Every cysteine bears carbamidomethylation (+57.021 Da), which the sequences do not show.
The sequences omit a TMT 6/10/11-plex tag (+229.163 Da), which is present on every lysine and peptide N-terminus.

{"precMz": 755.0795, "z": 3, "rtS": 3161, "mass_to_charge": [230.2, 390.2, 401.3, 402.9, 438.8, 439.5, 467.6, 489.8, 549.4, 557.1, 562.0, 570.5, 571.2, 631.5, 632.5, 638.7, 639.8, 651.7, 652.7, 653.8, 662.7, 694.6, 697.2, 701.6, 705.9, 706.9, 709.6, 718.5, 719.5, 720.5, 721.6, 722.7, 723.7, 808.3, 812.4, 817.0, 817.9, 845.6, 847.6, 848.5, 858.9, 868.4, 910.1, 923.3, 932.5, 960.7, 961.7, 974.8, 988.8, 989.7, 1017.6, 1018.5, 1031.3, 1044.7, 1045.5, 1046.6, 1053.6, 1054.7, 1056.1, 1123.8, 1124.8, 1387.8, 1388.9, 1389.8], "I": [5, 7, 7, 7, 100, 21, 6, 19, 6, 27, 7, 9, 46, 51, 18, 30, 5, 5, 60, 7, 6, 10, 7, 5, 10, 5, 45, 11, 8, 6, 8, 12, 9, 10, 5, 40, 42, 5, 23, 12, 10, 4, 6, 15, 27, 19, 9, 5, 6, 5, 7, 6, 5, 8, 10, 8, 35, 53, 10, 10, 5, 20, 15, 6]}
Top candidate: SKSDTYYLTDTELLR
Probability: 99%
Mods: only the fixed ones; Precursor mass error: +0.8 ppm; Share of listed intensity explained: 47%; Backbone bonds with an ion: 8 of 14; Stretches of unproven order: S1-D4, T5-Y6, T9-D10, T11-E12
Peak labels: y3 = 401.3, b4++ = 438.8, b6++ = 571.2, y5 = 631.5, y5 isotope = 632.5, b7++ = 652.7, y11++ = 694.6, b10-H2O++ = 808.3, b10++ = 817.0, y7 = 847.6, y7 isotope = 848.5, b12-H2O++ = 923.3, y8 = 960.7, y8 isotope = 961.7, b13++ = 988.8, b14++ = 1045.5, y9 = 1123.8, y9 isotope = 1124.8, y11 = 1387.8, y11 isotope = 1388.9

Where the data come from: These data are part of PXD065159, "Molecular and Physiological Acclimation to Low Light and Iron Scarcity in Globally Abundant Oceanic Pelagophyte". The specimen is from Pelagomonas calceolata. Sample details: strain: CCMP1756; material: cells; medium: Aquil synthetic seawater; mixed conditions: iron replete, deplete and resupply at high and low light, day and night, plus pooled reference; fraction: 9. The enzyme used for digestion was trypsin. Setup: LTQ Orbitrap Velos, CID. The fragment scans are low resolution (about ±0.5 m/z).